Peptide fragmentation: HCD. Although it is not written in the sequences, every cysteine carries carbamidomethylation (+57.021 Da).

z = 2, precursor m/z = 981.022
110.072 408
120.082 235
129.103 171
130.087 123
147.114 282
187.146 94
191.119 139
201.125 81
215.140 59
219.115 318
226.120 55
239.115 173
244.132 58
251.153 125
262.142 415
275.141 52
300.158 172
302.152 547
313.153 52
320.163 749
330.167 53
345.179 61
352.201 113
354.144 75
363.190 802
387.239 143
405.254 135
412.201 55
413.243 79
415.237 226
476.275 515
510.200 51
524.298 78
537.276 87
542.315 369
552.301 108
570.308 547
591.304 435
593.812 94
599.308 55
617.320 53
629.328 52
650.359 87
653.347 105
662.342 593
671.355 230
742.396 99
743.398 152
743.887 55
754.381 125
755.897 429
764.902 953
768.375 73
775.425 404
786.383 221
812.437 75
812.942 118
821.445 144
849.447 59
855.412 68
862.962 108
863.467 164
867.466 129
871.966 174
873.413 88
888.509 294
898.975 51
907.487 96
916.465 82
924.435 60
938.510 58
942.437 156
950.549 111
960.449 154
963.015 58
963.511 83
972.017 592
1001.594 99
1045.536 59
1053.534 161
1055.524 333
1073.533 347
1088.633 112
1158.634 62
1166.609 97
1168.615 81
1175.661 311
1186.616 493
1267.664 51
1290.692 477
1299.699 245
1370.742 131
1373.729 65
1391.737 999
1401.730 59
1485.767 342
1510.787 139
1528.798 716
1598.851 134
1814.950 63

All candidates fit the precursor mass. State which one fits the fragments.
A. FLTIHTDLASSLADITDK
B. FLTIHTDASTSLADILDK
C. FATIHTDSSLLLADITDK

Answer: C

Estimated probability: 99%
Assignments:
- Imm-H, 110.072
- Imm-F, 120.082
- y1-H2O, 129.103
- y1-NH3, 130.087
- y1, 147.114
- internal TI-CO, 187.146
- a2, 191.119
- internal SL, 201.125
- internal TI, 215.140
- b2, 219.115
- internal HT, 239.115
- y2-H2O, 244.132
- internal IH, 251.153
- y2, 262.142
- internal LAD, 300.158
- b3-H2O, 302.152
- b3, 320.163
- internal DIT, 330.167
- y3-H2O, 345.179
- internal TIH, 352.201
- internal HTD, 354.144
- y3, 363.190
- internal LLAD, 413.243
- b4-H2O, 415.237
- y4, 476.275
- b10^2, 537.276
- a5, 542.315
- b5-H2O, 552.301
- b5, 570.308
- y5, 591.304
- b11^2, 593.812
- b12^2, 650.359
- b6-H2O, 653.347
- y6, 662.342
- b6, 671.355
- y14-H2O^2, 755.897
- y14^2, 764.902
- b7-H2O, 768.375
- y7, 775.425
- b7, 786.383
- y15-H2O^2, 812.437
- y15-H2O^2 13C, 812.942
- y15^2, 821.445
- b8-H2O, 855.412
- y16-H2O^2, 862.962
- y16-H2O^2 13C, 863.467
- y16^2, 871.966
- b8, 873.413
- y8, 888.509
- y17-NH3^2, 898.975
- y17^2, 907.487
- b9-H2O, 942.437
- b9, 960.449
- prec-H2O^2, 972.017
- y9, 1001.594
- a10, 1045.536
- b10-H2O, 1055.524
- b10, 1073.533
- y10, 1088.633
- y11-NH3, 1158.634
- b11-H2O, 1168.615
- y11, 1175.661
- b11, 1186.616
- y12, 1290.692
- b12, 1299.699
- b13, 1370.742
- y13-H2O, 1373.729
- y13, 1391.737
- b14, 1485.767
- y14-H2O, 1510.787
- y14, 1528.798
- b15, 1598.851